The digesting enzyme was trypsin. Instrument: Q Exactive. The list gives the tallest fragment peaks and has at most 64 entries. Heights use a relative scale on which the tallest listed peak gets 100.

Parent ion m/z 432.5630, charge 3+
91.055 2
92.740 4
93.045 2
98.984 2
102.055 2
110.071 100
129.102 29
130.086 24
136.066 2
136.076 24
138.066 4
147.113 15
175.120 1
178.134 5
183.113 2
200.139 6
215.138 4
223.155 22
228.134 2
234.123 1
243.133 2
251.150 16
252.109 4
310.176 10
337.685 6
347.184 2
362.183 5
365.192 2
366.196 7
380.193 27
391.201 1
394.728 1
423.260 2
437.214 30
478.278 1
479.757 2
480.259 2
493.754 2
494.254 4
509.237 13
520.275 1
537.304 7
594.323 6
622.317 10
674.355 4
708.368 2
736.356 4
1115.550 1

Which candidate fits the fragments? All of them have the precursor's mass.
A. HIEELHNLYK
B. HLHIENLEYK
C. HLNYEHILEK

HIEELHNLYK, choice A.

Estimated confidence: high
Marked peaks:
ion	m/z
imm E	102.055
imm H	110.071
y1-H2O	129.102
y1-NH3	130.086
imm Y	136.076
y1	147.113
NL-CO internal	200.139
IE-CO internal	215.138
a2	223.155
NL internal	228.134
IE internal	243.133
b2	251.150
HN internal	252.109
y2	310.176
y5++	337.685
b3-H2O	362.183
LHN internal	365.192
b3	380.193
y3	423.260
b7++	437.214
LHNL internal	478.278
b8++	493.754
b4	509.237
y4-NH3	520.275
y4	537.304
a5	594.323
b5	622.317
y5	674.355